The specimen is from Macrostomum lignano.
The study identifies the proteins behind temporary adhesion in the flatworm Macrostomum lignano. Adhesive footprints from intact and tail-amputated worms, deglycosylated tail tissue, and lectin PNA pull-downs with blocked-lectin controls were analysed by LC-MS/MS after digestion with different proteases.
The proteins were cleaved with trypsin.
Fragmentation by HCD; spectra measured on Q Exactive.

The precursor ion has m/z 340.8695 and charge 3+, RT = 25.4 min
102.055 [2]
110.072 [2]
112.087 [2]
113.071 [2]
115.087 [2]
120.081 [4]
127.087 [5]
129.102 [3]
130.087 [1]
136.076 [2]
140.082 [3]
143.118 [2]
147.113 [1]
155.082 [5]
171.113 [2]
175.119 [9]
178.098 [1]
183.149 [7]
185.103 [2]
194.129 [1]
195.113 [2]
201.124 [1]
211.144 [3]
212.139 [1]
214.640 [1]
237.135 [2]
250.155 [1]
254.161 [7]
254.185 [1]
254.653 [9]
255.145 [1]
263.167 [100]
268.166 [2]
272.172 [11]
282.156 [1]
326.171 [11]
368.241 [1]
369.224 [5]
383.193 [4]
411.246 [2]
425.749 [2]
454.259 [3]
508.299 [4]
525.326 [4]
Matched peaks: 175.119 -> y1, 272.172 -> y2, 214.640 -> y3++, 525.326 -> y4, 263.167 -> y4++, 425.749 -> y7++, 454.259 -> y8++, 171.113 -> b2, 268.166 -> b3, 254.161 -> y2-H2O, 255.145 -> y2-NH3, 411.246 -> y3-NH3, 508.299 -> y4-NH3, 254.653 -> y4-NH3++, 250.155 -> b3-H2O, 143.118 -> a2, 127.087 -> int. GP-CO, 155.082 -> int. GP, 183.149 -> int. PL-CO, 211.144 -> int. PL, 326.171 -> int. PLD, 383.193 -> int. GPLD, 112.087 -> imm(R-NH3)
Peptide matches:
- LGPLDPRPR (99%)
PTMs: none
Chemical formula: C45H77N15O12
Calculated monoisotopic mass: 1019.5876 Da
Mass error: -0.9 ppm
Matched intensity: 83%
Cleavages seen: 7 of 8
Neutral mass: 1019.587 Da